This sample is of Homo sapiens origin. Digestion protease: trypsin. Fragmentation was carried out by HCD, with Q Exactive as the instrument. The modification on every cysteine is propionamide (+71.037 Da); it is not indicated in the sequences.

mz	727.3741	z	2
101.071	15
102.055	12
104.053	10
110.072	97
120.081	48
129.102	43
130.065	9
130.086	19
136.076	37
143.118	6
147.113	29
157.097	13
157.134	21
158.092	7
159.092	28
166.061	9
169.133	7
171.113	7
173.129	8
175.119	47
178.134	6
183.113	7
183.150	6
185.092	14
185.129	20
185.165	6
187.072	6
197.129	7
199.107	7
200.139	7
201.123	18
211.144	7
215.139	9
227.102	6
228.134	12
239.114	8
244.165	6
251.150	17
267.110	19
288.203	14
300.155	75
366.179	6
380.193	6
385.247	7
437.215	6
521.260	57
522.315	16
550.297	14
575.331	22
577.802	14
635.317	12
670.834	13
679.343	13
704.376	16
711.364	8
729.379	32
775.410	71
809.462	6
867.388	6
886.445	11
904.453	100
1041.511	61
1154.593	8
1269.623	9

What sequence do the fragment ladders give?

Neutral precursor mass: 1452.734 Da, from m/z 727.3741 at charge 2+.

From a start of water plus a proton (19.018), the y ions read from the C-terminal end:
y1 175.119: +156.101 = R
y2 288.203: +113.084 = L/I
y4 575.331: +287.128 = a gap consistent with C(+71.04) + L/I, or M + R, or T + W
y5 704.376: +129.045 = E
y6 775.410: +71.034 = A
y7 904.453: +129.043 = E
y8 1041.511: +137.058 = H
y9 1154.593: +113.082 = L/I
y10 1269.623: +115.030 = D
From the final y ion to the whole peptide (MH+): 184.12 = a gap consistent with A + L/I

b ladder, read from the N-terminal end, beginning with a proton (1.007):
b2 185.129: +184.122 = a gap consistent with A + L/I
b3 300.155: +115.026 = D
b5 550.297: +250.142 = a gap consistent with H + L/I
b6 679.343: +129.046 = E

Partial sequence: [gap 184.122]DLHEAE[gap 287.128]LR. Mass does not tell L from I, so L stands for either.

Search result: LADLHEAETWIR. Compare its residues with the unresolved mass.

The gap of 184.122 is LA, calculated 184.121.
The gap of 287.128 is TW, calculated 287.127.
Its calculated mass is 1452.736 Da, and the precursor gives 1452.734.

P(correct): 0.99
Fragment matches: 102.055 imm. E | 110.072 imm. H | 157.134 a2 | 158.092 y1-NH3 | 159.092 imm. W | 175.119 y1 | 185.129 b2 | 187.072 AD internal | 239.114 HE-CO internal | 251.150 LH internal | 267.110 HE internal | 288.203 y2 | 300.155 b3 | 366.179 DLH internal | 380.193 LHE internal | 437.215 ADLH internal | 521.260 y8(2+) | 550.297 b5 | 575.331 y4 | 577.802 y9(2+) | 635.317 y10(2+) | 670.834 y11(2+) | 679.343 b6 | 704.376 y5 | 775.410 y6 | 886.445 y7-H2O | 904.453 y7 | 1041.511 y8 | 1154.593 y9 | 1269.623 y10